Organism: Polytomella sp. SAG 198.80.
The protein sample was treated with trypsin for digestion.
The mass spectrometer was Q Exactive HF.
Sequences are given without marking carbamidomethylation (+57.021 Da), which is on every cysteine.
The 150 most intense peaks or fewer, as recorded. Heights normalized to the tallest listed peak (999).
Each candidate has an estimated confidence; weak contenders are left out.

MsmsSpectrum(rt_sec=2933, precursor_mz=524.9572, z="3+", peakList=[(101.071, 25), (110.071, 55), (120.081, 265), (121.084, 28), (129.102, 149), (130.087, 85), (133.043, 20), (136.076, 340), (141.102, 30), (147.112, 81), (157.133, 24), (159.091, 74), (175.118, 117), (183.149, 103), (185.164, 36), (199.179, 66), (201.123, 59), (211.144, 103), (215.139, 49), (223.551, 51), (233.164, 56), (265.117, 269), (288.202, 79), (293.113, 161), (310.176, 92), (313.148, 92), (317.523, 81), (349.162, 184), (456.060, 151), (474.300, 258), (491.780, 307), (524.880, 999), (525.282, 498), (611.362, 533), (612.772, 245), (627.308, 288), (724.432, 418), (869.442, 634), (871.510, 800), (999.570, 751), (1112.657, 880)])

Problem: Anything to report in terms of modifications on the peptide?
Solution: None.

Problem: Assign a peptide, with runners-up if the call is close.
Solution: YEAPLQFLHSVIR
Reliability: confident, 99%

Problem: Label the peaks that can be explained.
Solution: 101.071 (Q immonium), 110.071 (H immonium), 120.081 (F immonium), 121.084 (F immonium isotope), 136.076 (Y immonium), 175.118 (y_1), 183.149 (internal PL-CO), 211.144 (internal PL), 265.117 (a_2), 288.202 (y_2), 293.113 (b_2), 474.300 (y_4), 491.780 (y_8-NH3 2+), 611.362 (y_5), 871.510 (y_7), 999.570 (y_8), 1112.657 (y_9)

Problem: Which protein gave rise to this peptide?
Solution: Acyl-[acyl-carrier-protein] hydrolase (PPAR00522_LOCUS1074, A0A7S0UJQ0, Polytomella parva), residues 392 to 404.

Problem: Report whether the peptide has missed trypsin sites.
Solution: Missed cleavages: none.

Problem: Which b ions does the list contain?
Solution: b2.